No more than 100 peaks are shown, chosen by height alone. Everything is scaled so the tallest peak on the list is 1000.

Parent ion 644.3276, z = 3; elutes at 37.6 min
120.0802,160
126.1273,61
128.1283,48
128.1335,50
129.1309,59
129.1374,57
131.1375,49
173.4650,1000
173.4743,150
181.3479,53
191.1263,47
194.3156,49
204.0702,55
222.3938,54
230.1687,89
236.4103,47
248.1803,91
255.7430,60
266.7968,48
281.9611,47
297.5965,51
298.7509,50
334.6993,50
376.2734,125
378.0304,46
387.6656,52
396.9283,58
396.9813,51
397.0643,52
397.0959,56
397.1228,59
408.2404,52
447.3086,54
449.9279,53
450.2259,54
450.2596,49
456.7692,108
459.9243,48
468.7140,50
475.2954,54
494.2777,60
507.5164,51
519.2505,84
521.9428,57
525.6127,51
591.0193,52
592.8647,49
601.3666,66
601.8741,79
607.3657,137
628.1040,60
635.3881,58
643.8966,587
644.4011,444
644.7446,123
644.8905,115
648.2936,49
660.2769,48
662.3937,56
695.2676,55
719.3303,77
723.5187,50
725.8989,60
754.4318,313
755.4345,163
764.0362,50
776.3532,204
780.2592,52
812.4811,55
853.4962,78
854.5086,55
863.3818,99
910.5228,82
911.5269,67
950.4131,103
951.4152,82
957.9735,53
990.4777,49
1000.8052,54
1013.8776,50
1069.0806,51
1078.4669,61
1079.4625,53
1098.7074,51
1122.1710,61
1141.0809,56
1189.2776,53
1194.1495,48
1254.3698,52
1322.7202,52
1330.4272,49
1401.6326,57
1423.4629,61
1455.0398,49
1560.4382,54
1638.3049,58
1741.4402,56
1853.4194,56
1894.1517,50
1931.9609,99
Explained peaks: y4 = 519.2505, y5 = 648.2936, y6 = 719.3303, y7 = 776.3532, y8 = 863.3818, y9 = 950.4131, y11 = 1078.4669, b2 = 494.2777, b3 = 607.3657, b4 = 754.4318, b5 = 853.4962, b6 = 910.5228, Imm-F = 120.0802, tag ion = 230.1687, tag reporter = 126.1273, tag reporter = 128.1283, tag reporter = 128.1335, tag reporter = 129.1309, tag reporter = 129.1374, tag reporter = 131.1375, b4 M+1 = 755.4345, b6 M+1 = 911.5269, y9 M+1 = 951.4152, y11 M+1 = 1079.4625
Best hit: [+229.1629]-YTLFVGASSGAETENR
Estimated probability: 99%
Molecular formula: C81[13C]4H132N21[15N]O29; Theoretical neutral mass: 1929.9635 Da; Precursor mass error: -1.3 ppm; Explained intensity: 26%; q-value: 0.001; From protein: Acetyl-CoA hydrolase (CTHT_0015140, G0S1X1)

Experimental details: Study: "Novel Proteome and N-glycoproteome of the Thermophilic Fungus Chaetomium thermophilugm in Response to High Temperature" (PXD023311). Organism(s): Thermochaetoides thermophila. The sample: strain: CGMCC 3.17990; material: mycelium; medium: CCM medium; time: 3 days growth; temperature: 30, 50 and 55 °C mixed in one TMT set; fraction: 5. The peptides result from digestion with trypsin. Peptides were fragmented with HCD and the spectra were recorded on Q Exactive Plus.